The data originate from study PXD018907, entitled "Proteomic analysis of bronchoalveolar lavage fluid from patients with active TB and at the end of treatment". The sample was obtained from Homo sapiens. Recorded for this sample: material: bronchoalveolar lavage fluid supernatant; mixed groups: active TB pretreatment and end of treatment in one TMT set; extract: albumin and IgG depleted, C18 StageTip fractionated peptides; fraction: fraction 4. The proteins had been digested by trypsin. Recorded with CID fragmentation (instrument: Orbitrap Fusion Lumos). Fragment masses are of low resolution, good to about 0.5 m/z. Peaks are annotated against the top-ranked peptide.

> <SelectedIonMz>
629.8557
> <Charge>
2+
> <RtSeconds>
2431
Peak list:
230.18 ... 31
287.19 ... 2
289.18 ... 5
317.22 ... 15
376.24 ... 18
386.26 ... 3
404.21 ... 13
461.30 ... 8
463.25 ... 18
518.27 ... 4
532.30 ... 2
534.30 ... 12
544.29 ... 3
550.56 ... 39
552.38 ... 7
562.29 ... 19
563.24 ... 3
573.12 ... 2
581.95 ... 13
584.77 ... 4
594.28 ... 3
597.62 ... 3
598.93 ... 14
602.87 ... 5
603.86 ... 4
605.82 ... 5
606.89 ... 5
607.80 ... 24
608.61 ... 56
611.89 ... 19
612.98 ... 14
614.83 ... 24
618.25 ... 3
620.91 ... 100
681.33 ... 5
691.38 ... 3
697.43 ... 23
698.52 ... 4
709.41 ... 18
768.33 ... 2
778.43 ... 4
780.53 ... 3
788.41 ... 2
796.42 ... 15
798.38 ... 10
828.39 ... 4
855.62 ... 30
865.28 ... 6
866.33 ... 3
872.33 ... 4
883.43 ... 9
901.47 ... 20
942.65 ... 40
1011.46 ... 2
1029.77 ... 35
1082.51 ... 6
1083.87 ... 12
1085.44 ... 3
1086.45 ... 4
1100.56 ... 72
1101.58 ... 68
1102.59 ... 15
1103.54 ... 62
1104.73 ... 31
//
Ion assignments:
463.25 → y2
697.43 → y4
798.38 → y5
855.62 → y6
942.65 → y7
317.22 → b1
404.21 → b2
461.30 → b3
562.29 → b4
709.41 → b5
796.42 → b6
883.43 → b7
532.30 → y3-H2O
780.53 → y5-H2O
386.26 → b2-H2O
544.29 → b4-H2O
691.38 → b5-H2O
778.43 → b6-H2O
289.18 → a1
534.30 → a4
376.24 → a2 or y1
620.91 → precursor-H2O++
563.24 → b4 isotope
698.52 → y4 isotope
Call: (tmt)-SSGTFSSK(tmt), near certain, 99%
Modifications: a TMT 6/10/11-plex tag on the N-terminus and a TMT 6/10/11-plex tag on K8 | Formula: C49[13C]8H93N11[15N]2O18 | Calculated monoisotopic mass: 1257.6971 Da | Mass error: -0.2 ppm | Bonds covered: 7 of 7 | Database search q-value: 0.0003 | Source protein: Alpha-2-macroglobulin (A2M, P01023) | Termini: one end was not made by the enzyme | Order not fixed by the main ion series: none